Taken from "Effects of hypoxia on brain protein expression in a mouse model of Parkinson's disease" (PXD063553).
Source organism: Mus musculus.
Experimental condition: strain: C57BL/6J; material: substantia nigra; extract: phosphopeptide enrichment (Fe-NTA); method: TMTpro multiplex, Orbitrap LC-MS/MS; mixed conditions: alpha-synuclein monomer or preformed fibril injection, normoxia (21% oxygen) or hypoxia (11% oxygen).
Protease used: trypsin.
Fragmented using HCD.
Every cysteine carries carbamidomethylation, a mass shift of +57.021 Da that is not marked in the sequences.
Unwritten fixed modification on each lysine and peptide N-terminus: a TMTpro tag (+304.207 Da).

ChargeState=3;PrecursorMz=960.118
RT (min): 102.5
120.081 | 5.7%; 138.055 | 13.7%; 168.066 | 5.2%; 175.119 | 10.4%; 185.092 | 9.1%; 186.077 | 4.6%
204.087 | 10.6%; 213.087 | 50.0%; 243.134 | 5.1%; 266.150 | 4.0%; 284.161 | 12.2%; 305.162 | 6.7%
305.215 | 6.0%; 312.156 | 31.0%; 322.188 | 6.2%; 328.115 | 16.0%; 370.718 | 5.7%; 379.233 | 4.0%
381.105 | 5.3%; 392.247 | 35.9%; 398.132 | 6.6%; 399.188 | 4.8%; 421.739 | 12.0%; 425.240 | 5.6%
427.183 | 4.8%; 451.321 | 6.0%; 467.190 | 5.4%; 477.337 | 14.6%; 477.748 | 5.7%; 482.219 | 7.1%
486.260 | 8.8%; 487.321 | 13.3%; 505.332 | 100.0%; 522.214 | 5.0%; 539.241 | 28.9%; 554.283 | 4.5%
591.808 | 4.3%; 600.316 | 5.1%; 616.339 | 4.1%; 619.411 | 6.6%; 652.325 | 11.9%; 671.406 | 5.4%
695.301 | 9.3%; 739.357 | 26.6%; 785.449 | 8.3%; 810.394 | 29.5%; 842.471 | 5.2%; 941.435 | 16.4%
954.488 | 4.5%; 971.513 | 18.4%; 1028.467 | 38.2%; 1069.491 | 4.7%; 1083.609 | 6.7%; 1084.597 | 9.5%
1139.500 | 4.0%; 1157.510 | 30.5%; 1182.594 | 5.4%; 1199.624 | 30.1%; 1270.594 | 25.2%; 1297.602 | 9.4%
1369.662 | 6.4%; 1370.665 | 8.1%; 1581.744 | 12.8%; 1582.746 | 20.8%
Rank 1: SLPS(ph)NGELDPDVLESMASLGCFR, 99%
PTMs: phosphorylation on S4
Formula: C113[13C]7H194N29[15N]2O44PS2
Monoisotopic mass: 2877.3251 Da
Matched intensity: 81%
Backbone bonds with an ion: 16 of 22
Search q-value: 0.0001
From protein: Serine/threonine-protein kinase BRSK1 (Brsk1, Q5RJI5)
Taxon: Mus musculus
Measured neutral mass: 2877.332 Da
Residues the ladder does not order: P3-E7, L8-D9, P10-D11
Ions assigned:
120.081 | 5.7% (imm. F); 138.055 | 13.7% (unassigned); 168.066 | 5.2% (unassigned); 175.119 | 10.4% (y1); 185.092 | 9.1% (int DP-CO); 186.077 | 4.6% (unassigned)
204.087 | 10.6% (unassigned); 213.087 | 50.0% (int DP); 243.134 | 5.1% (int EL); 266.150 | 4.0% (unassigned); 284.161 | 12.2% (unassigned); 305.162 | 6.7% (y2-NH3)
305.215 | 6.0% (whole tag); 312.156 | 31.0% (int PDV); 322.188 | 6.2% (y2); 328.115 | 16.0% (int DPD); 370.718 | 5.7% (unassigned); 379.233 | 4.0% (unassigned)
381.105 | 5.3% (unassigned); 392.247 | 35.9% (b1); 398.132 | 6.6% (unassigned); 399.188 | 4.8% (unassigned); 421.739 | 12.0% (unassigned); 425.240 | 5.6% (int PDVL)
427.183 | 4.8% (int DPDV); 451.321 | 6.0% (unassigned); 467.190 | 5.4% (unassigned); 477.337 | 14.6% (a2); 477.748 | 5.7% (unassigned); 482.219 | 7.1% (y3)
486.260 | 8.8% (unassigned); 487.321 | 13.3% (b2-H2O); 505.332 | 100.0% (b2); 522.214 | 5.0% (y4-NH3); 539.241 | 28.9% (y4); 554.283 | 4.5% (int PDVLE)
591.808 | 4.3% (unassigned); 600.316 | 5.1% (unassigned); 616.339 | 4.1% (unassigned); 619.411 | 6.6% (unassigned); 652.325 | 11.9% (y5); 671.406 | 5.4% (b4-H3PO4)
695.301 | 9.3% (unassigned); 739.357 | 26.6% (y6); 785.449 | 8.3% (b5-H3PO4); 810.394 | 29.5% (y7); 842.471 | 5.2% (b6-H3PO4); 941.435 | 16.4% (y8)
954.488 | 4.5% (unassigned); 971.513 | 18.4% (b7-H3PO4); 1028.467 | 38.2% (y9); 1069.491 | 4.7% (b7); 1083.609 | 6.7% (unassigned); 1084.597 | 9.5% (b8-H3PO4)
1139.500 | 4.0% (y10-H2O); 1157.510 | 30.5% (y10); 1182.594 | 5.4% (unassigned); 1199.624 | 30.1% (b9-H3PO4); 1270.594 | 25.2% (y11); 1297.602 | 9.4% (b9)
1369.662 | 6.4% (y12); 1370.665 | 8.1% (y12 isotope); 1581.744 | 12.8% (y14); 1582.746 | 20.8% (y14 isotope)